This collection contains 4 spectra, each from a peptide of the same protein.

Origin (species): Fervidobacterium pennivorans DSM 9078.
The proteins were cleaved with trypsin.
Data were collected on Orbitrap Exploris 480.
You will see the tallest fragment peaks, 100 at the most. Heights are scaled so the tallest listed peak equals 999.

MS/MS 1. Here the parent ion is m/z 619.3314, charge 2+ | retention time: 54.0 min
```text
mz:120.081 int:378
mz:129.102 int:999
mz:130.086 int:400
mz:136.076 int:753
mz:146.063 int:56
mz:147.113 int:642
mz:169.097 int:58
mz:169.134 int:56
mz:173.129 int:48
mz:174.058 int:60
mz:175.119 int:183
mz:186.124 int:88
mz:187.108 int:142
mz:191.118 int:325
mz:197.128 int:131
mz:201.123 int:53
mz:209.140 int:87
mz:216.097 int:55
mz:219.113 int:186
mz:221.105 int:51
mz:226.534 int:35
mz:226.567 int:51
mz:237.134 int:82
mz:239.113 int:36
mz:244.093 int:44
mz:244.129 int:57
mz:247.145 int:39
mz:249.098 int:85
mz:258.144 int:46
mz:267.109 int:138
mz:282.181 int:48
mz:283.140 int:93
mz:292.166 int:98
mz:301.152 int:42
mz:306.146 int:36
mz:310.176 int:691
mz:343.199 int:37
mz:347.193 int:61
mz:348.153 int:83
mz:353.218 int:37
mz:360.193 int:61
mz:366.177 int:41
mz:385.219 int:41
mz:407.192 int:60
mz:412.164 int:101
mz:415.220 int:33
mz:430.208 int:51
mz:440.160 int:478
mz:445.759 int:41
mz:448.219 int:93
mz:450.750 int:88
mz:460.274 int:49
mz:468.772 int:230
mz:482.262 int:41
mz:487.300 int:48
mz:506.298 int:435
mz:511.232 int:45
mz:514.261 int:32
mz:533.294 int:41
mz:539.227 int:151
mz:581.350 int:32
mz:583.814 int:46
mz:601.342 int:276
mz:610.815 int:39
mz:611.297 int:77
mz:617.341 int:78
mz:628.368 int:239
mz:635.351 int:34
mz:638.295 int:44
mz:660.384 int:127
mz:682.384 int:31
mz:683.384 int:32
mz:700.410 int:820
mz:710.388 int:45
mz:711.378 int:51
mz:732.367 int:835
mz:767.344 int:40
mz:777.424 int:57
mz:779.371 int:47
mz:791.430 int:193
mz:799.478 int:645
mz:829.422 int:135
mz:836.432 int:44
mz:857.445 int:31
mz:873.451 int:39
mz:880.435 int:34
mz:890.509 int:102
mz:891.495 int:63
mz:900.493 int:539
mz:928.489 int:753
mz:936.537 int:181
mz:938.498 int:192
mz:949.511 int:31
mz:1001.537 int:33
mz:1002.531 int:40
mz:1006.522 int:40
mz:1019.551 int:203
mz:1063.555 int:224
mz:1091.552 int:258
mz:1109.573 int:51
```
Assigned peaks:
- 147.113: y1
- 310.176: y2
- 506.298: y4
- 777.424: y6
- 890.509: y7
- 445.759: y7^2
- 1019.551: y8
- 583.814: y9^2
- 219.113: b2
- 348.153: b3
- 617.341: b5
- 732.367: b6
- 829.422: b7
- 928.489: b8
- 1091.552: b9
- 129.102: y1-H2O
- 130.086: y1-NH3
- 292.166: y2-H2O
- 1001.537: y8-H2O
- 1002.531: y8-NH3
- 191.118: a2
- 900.493: a8
- 1063.555: a9
- 610.815: precursor-NH3^2
- 169.134: int. PV-CO
- 197.128: int. PV
- 360.193: int. PVY
- 385.219: int. IRD
- 514.261: int. EIRD
- 120.081: immonium F
- 136.076: immonium Y
Peptide matches:
1. AFEIRDPVYK (99%)

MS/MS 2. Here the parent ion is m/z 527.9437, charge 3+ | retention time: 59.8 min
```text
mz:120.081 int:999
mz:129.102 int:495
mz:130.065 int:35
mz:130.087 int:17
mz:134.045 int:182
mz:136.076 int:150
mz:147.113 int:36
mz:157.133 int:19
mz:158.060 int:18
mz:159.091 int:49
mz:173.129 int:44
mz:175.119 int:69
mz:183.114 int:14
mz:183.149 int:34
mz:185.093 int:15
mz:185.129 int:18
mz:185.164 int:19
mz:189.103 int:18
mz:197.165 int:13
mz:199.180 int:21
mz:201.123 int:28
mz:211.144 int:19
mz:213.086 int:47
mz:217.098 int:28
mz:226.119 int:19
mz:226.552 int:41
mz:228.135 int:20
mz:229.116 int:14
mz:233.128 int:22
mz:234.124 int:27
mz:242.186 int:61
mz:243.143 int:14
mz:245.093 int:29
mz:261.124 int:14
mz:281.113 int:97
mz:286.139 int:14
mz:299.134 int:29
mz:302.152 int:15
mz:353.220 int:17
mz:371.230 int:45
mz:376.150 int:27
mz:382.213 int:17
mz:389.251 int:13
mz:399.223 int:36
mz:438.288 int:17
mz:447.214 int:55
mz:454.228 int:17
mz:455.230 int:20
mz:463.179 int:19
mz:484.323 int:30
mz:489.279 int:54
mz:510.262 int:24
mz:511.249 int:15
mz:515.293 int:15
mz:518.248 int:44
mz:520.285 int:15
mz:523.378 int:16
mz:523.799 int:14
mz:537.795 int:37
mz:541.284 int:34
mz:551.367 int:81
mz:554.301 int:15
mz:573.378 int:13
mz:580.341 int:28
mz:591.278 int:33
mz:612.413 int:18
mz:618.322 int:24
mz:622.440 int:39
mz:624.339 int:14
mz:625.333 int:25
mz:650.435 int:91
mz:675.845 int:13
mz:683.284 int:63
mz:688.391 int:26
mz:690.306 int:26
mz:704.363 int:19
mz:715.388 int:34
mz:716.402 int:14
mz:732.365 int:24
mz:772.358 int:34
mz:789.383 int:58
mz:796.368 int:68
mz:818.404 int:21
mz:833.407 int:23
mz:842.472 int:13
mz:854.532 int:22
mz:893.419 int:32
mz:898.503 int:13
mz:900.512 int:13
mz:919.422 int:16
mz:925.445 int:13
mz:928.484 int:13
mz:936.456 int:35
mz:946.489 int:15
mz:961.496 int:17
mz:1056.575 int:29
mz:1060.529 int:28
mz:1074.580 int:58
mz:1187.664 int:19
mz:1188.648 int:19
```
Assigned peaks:
- 134.045: y1
- 281.113: y2
- 242.186: b2
- 371.230: b3
- 612.413: b5
- 1074.580: b9
- 537.795: b9^2
- 1187.664: b10
- 353.220: b3-H2O
- 1056.575: b9-H2O
- 376.150: int. PDY
- 463.179: int. PDYS
- 690.306: int. PDYSIN
- 120.081: immonium F
- 136.076: immonium Y
Peptide matches:
1. LKELKPDYSINFD (99%)

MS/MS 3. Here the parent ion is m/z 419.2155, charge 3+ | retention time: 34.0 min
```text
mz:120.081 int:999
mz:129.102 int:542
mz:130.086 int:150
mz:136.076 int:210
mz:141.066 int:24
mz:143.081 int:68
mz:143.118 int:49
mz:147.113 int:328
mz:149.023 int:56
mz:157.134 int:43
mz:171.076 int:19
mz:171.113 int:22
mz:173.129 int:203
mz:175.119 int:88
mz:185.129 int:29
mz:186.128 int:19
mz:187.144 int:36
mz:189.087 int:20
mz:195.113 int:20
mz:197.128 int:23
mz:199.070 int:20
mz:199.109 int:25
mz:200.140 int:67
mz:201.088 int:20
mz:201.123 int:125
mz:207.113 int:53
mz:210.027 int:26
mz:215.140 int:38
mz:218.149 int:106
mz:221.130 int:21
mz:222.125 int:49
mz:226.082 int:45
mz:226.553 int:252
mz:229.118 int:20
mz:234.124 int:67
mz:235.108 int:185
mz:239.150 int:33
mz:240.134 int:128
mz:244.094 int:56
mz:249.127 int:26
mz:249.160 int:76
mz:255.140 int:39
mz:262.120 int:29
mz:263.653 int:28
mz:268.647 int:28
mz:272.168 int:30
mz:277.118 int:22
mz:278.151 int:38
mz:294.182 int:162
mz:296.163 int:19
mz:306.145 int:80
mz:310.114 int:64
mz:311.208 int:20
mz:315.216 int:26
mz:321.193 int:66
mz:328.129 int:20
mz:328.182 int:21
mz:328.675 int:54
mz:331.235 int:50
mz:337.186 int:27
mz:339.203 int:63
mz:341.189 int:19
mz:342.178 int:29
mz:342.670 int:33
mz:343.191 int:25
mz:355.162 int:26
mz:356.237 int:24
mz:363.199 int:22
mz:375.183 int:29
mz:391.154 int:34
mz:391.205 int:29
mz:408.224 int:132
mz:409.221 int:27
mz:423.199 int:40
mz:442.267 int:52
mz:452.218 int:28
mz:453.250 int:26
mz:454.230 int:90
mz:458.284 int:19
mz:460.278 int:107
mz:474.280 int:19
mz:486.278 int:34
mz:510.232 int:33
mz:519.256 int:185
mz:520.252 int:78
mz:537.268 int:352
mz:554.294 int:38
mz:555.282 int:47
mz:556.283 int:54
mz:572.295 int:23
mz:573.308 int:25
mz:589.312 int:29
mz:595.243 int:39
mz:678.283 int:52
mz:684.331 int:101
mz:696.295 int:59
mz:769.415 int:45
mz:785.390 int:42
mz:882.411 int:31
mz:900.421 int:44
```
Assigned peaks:
- 147.113: y1
- 294.182: y2
- 408.224: y3
- 537.268: y4
- 684.331: y5
- 342.670: y5^2
- 785.390: y6
- 900.421: y7
- 572.295: b5
- 129.102: y1-H2O
- 130.086: y1-NH3
- 391.205: y3-NH3
- 519.256: y4-H2O
- 882.411: y7-H2O
- 239.150: b2-H2O
- 240.134: b2-NH3
- 120.081: b2-H2O^2
- 339.203: b3-NH3
- 453.250: b4-H2O
- 454.230: b4-NH3
- 554.294: b5-H2O
- 555.282: b5-NH3
- 226.082: int. EN-H2O
- 234.124: int. NF-CO
- 244.094: int. EN
- 262.120: int. NF
- 277.118: int. FE
Peptide matches:
1. QKVDTFENFK (99%)

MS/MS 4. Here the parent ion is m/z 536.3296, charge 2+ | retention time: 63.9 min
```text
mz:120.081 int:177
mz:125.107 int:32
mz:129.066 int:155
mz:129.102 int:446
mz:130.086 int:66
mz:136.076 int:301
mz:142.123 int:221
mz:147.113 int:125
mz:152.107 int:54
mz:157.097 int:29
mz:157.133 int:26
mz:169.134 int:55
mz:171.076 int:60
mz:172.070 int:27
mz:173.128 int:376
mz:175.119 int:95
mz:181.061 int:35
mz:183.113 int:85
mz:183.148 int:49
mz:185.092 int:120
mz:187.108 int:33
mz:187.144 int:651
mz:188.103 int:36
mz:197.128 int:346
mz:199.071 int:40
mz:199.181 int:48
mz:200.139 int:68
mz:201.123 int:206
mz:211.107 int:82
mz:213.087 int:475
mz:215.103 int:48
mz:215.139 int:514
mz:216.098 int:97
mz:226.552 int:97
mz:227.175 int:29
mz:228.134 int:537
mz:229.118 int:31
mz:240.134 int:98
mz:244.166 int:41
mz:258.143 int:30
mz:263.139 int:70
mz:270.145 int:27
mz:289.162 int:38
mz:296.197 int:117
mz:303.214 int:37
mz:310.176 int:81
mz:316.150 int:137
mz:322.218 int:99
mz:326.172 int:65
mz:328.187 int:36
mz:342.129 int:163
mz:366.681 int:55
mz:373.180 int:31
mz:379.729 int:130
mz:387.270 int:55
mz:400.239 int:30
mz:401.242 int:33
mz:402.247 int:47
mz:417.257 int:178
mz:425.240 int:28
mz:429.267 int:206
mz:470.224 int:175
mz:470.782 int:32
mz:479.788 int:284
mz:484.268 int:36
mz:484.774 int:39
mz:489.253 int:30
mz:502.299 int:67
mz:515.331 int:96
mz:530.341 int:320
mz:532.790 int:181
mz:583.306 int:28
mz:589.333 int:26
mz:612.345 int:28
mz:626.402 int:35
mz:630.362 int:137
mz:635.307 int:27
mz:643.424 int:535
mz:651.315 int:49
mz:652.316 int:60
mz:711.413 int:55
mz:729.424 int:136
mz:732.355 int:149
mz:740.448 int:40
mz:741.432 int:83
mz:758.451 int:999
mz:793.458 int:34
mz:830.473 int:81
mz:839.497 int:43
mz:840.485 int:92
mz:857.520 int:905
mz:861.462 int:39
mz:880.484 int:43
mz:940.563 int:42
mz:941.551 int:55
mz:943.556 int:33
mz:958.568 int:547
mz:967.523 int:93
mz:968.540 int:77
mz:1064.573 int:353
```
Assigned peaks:
- 147.113: y1
- 303.214: y2
- 417.257: y3
- 530.341: y4
- 643.424: y5
- 322.218: y5^2
- 758.451: y6
- 379.729: y6^2
- 857.520: y7
- 429.267: y7^2
- 958.568: y8
- 479.788: y8^2
- 215.139: b2
- 129.102: y1-H2O
- 130.086: y1-NH3
- 626.402: y5-NH3
- 740.448: y6-H2O
- 741.432: y6-NH3
- 940.563: y8-H2O
- 470.782: y8-H2O^2
- 197.128: b2-H2O
- 296.197: b3-H2O
- 187.144: a2
- 173.128: int. TV-CO
- 183.113: int. TV-H2O
- 187.108: int. VD-CO
- 199.181: int. LL-CO
- 200.139: int. LN-CO
- 201.123: int. TV
- 215.103: int. VD
- 227.175: int. LL
- 228.134: int. LN
- 229.118: int. DL
- 316.150: int. TVD
- 328.187: int. VDL
Peptide matches:
1. ITVDLLNRK (99%)

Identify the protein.
PpiC domain-containing protein (Ferpe_1476, H9UDF2).

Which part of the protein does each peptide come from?
ITVDLLNRK (108-116), QKVDTFENFK (291-300), AFEIRDPVYK (331-340), LKELKPDYSINFD (517-529).

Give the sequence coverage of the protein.
Coverage = 42/571 residues = 7%.